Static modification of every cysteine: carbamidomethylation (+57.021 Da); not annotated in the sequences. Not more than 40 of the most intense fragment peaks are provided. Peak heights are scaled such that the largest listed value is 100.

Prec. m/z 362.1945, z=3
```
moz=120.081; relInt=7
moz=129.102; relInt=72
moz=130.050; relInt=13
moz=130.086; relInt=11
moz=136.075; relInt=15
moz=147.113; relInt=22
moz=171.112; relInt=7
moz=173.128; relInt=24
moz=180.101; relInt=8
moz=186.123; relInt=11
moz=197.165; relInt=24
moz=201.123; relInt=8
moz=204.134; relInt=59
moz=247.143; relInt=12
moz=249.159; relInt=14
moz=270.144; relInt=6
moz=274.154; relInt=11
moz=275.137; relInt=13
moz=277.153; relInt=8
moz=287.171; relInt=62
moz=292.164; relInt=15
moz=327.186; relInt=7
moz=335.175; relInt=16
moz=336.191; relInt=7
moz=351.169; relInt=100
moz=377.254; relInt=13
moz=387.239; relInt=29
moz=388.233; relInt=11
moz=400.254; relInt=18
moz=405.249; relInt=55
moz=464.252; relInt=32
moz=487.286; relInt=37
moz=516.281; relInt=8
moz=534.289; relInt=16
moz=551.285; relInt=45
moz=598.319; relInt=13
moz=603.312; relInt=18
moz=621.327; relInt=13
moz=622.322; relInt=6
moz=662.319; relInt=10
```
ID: KYLESLM[Oxidation]GK (0.99)
PTMs: oxidation on M7 | Monoisotopic mass: 1083.5634 Da | Mass error: -1.6 ppm | Share of listed intensity explained: 84% | Source protein: VIP peptides (VIP, P01282) | Protein's organism: Homo sapiens
Assigned peaks: 351.169 -> y3, 129.102 -> y1-H2O, 287.171 -> y3-CH4SO, 204.134 -> y2, 405.249 -> b3, 551.285 -> y5, 487.286 -> y5-CH4SO, 464.252 -> y4, 387.239 -> b3-H2O, 173.128 -> internal-SL-CO, 147.113 -> y1, 603.312 -> b5-H2O, 400.254 -> y4-CH4SO, 534.289 -> b4, 292.164 -> b2, 136.075 -> Imm-Y, 249.159 -> internal-YL-CO, 621.327 -> b5, 377.254 -> a3, 275.137 -> b2-NH3, 186.123 -> y2-H2O, 274.154 -> b2-H2O, 130.086 -> y1-NH3, 662.319 -> y6-H2O, 201.123 -> internal-SL, 516.281 -> b4-H2O, 277.153 -> internal-YL

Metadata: The biological source of the sample is Homo sapiens. Digestion: trypsin. MS/MS fragmentation: HCD.